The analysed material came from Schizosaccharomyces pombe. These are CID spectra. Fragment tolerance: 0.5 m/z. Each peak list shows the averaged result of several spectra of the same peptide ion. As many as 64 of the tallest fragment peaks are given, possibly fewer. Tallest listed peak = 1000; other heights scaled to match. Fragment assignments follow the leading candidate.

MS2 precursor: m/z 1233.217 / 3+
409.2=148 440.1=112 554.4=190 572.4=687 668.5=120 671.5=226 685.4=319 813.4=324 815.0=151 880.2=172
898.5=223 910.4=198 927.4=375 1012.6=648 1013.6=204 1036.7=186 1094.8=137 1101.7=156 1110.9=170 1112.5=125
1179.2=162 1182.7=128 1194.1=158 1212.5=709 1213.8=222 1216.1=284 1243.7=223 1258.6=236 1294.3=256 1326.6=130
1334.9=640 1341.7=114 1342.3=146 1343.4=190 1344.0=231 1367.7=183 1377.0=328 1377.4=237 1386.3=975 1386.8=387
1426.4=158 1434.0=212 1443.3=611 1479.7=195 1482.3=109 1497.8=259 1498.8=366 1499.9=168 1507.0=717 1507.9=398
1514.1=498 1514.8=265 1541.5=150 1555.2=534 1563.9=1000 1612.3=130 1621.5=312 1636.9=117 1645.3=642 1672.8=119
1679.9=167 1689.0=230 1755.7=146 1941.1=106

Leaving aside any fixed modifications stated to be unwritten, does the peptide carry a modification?
No, none.

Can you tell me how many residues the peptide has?
It has 35 residues.

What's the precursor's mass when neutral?
In daltons, 3696.629, from (m/z − 1.00728) × 3.

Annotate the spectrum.
- 409.2: y3 +SFR
- 572.4: y4 +Y
- 671.5: y5 +V
- 898.5: y7 +NL
- 1012.6: y8 +N
- 1212.5: y10 +TV
- 1341.7: y11 +E
- 815.0: y14(2+) +EGT
- 1036.7: y18(2+)
- 1194.1: y21(2+) +DAE
- 1258.6: y22(2+) +E
- 1386.3: y25(2+) +PSA
- 1443.3: y26(2+) +N
- 1507.0: y28(2+) +GA
- 1621.5: y30(2+) +DI
- 685.4: b7
- 813.4: b9 +GA
- 927.4: b10 +N
- 1182.7: b13 +PSA
- 1497.8: b16 +EDA
- 1755.7: b18 +EE
- 1941.1: b20 +NA
- 1179.2: b24(2+)
- 1243.7: b25(2+) +E
- 1344.0: b27(2+) +TV
- 1514.1: b30(2+) +NNL
- 1645.3: b32(2+) +VY
- 1689.0: b33(2+) +S
- 1377.4: y25-H2O(2+)
- 1612.3: y30-H2O(2+)
- 668.5: b7-NH3
- 910.4: b10-NH3
- 1479.7: b16-H2O
- 1334.9: b27-H2O(2+)
- 1679.9: b33-H2O(2+)
- 554.4: y4-H2O or b6-H2O
- 1294.3: y23(2+) or b26(2+)
- 1563.9: y29(2+) or b31(2+)
- 1013.6: y8 iso1

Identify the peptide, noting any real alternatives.
QGGDVDIGANPSAEDAEENAEEGTETVNNLVYSFR (confidence 98%)